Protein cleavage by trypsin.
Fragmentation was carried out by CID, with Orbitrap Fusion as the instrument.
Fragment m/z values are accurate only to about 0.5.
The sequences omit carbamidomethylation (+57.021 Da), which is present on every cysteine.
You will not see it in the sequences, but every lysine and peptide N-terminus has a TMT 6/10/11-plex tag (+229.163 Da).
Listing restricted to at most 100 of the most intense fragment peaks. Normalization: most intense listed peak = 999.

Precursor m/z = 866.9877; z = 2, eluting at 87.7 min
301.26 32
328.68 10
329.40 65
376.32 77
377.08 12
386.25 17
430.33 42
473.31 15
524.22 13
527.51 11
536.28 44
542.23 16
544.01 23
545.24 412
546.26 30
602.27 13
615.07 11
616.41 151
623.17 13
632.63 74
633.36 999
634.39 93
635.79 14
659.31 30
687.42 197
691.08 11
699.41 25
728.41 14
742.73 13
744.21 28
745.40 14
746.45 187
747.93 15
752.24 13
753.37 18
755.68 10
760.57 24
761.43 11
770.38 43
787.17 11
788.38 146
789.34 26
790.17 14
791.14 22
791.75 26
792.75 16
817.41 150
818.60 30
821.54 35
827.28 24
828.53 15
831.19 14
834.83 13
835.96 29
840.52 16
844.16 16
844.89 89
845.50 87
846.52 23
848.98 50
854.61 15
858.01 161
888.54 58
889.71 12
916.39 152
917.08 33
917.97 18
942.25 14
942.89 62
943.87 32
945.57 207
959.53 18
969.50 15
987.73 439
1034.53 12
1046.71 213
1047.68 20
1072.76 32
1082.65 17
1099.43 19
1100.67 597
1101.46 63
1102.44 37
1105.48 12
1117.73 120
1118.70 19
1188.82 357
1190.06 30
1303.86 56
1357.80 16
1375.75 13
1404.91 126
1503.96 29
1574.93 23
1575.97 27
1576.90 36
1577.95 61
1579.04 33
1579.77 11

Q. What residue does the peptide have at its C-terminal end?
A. Lysine [K].

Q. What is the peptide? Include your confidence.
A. VTDAATGAALPCK
Estimated confidence: almost certain

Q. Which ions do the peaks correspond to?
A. 301.26 a1; 329.40 b1; 376.32 y1; 430.33 b2; 536.28 y2; 545.24 b3; 546.26 b3 iso1; 616.41 b4; 633.36 y3; 634.39 y3 iso1; 659.31 a5; 687.42 b5; 746.45 y4; 760.57 a6; 770.38 b6-H2O; 788.38 b6; 789.34 b6 iso1; 817.41 y5; 818.60 y5 iso1; 845.50 b7; 846.52 b7 iso1; 858.01 parent-H2O++; 916.39 b8; 945.57 y7; 987.73 b9; 1046.71 y8; 1047.68 y8 iso1; 1072.76 a10; 1100.67 b10; 1117.73 y9; 1118.70 y9 iso1; 1188.82 y10; 1303.86 y11; 1404.91 y12

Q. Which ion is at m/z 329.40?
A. The peak at m/z 329.40 is the ion b1, which here means the first residue (V), charge 1+.